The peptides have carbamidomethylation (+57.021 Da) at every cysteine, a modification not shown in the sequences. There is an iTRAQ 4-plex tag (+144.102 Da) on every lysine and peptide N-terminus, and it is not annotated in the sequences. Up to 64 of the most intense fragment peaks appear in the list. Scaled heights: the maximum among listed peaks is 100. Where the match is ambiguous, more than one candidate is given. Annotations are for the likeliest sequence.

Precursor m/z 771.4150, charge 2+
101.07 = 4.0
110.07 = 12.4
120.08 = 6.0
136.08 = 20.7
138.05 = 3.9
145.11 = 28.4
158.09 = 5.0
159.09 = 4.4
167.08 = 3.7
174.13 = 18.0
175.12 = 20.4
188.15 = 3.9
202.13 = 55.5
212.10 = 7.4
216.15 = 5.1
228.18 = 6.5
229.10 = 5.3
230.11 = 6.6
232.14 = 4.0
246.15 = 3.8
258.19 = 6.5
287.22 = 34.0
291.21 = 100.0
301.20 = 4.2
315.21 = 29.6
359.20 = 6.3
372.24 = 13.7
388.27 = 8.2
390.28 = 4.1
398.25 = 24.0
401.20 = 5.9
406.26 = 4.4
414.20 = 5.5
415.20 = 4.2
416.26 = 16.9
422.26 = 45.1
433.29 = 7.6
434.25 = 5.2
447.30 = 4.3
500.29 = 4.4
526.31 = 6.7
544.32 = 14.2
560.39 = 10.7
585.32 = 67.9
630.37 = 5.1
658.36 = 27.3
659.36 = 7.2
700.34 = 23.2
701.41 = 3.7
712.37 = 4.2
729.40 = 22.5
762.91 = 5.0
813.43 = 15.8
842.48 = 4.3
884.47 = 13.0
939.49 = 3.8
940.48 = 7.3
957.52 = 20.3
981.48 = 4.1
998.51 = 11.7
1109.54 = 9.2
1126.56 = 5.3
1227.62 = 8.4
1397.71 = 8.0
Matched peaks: 101.07 [Q immonium] | 136.08 [Y immonium] | 145.11 [cleaved tag] | 174.13 [a(1)] | 202.13 [b(1)] | 212.10 [internal-TQ-H2O] | 230.11 [internal-TQ] | 287.22 [a(2)] | 291.21 [y(1)] | 315.21 [b(2)] | 388.27 [a(3)] | 398.25 [b(3)-H2O] | 414.20 [internal-NALD] | 415.20 [internal-TQNA] | 416.26 [b(3)] | 422.26 [y(2)] | 526.31 [b(4)-H2O] | 544.32 [b(4)] | 585.32 [y(3)] | 630.37 [a(5)] | 658.36 [b(5)] | 700.34 [y(4)] | 701.41 [a(6)] | 712.37 [b(6)-NH3] | 729.40 [b(6)] | 762.91 [precursor-NH3^2] | 813.43 [y(5)] | 842.48 [b(7)] | 884.47 [y(6)] | 940.48 [b(8)-NH3] | 957.52 [b(8)] | 981.48 [y(7)-NH3] | 998.51 [y(7)] | 1109.54 [y(8)-NH3] | 1227.62 [y(9)]
Sequence: GITQNALDYMK [confident, 99%]
Formula: C62[13C]6H112N16[15N]2O20S
Calculated monoisotopic mass: 1540.8163 Da
Precursor error: -0.6 ppm
Explained intensity: 79%
Protein match: E3 ubiquitin-protein ligase UBR4 (Ubr4, A2AN08)
Taxon: Mus musculus
Residues the ladder does not order: none

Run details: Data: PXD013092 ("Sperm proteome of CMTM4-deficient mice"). The sample comes from Mus musculus. Protease used: trypsin. Instrument | Q Exactive.